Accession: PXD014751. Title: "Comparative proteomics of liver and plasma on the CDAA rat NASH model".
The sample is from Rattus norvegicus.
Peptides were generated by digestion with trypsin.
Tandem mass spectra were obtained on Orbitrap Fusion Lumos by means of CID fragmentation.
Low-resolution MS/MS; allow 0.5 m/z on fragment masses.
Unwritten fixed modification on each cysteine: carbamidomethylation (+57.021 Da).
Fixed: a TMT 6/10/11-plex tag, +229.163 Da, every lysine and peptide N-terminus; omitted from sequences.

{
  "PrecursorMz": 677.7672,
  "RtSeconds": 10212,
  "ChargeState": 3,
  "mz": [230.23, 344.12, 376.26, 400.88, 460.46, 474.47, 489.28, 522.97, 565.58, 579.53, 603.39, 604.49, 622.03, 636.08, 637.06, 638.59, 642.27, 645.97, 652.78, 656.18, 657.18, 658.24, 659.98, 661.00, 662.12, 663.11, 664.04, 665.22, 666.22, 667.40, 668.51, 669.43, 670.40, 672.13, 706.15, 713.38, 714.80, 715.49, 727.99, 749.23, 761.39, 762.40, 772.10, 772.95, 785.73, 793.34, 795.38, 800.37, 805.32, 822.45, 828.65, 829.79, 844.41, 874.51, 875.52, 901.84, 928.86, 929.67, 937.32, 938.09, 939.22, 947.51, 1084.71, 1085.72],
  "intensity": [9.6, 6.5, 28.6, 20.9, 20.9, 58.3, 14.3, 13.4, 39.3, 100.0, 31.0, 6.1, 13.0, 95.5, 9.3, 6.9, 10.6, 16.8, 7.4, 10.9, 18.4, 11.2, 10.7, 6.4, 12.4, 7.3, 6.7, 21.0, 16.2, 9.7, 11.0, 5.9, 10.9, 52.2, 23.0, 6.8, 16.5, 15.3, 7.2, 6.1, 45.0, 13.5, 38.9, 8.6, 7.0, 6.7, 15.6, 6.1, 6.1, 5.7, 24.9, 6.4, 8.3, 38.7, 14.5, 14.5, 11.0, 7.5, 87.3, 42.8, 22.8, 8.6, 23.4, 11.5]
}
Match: NVKFPILSANIK (confidence 99%)
Modifications: only the fixed ones | Share of listed intensity explained: 57% | Bonds covered: 10 of 11 | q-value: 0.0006 | Protein match: 5'-nucleotidase (Nt5e, P21588) | Species: Rattus norvegicus | Neutral mass: 2030.280 Da | Order taken from the database: S8-A9
Interpreted peaks:
y1: 376.26
y2: 489.28
y3: 603.39
y5: 761.39
y6: 874.51
y8: 1084.71
y10(2+): 795.38
y11(2+): 844.41
b1: 344.12
b3(2+): 400.88
b4: 947.51
b4(2+): 474.47
b5(2+): 522.97
b6(2+): 579.53
b7(2+): 636.08
b9(2+): 714.80
b10(2+): 772.10
b11(2+): 828.65
b8-H2O(2+): 670.40
b9-H2O(2+): 706.15
precursor-H2O(3+): 672.13
y3 iso1: 604.49
y5 iso1: 762.40
y6 iso1: 875.52
y8 iso1: 1085.72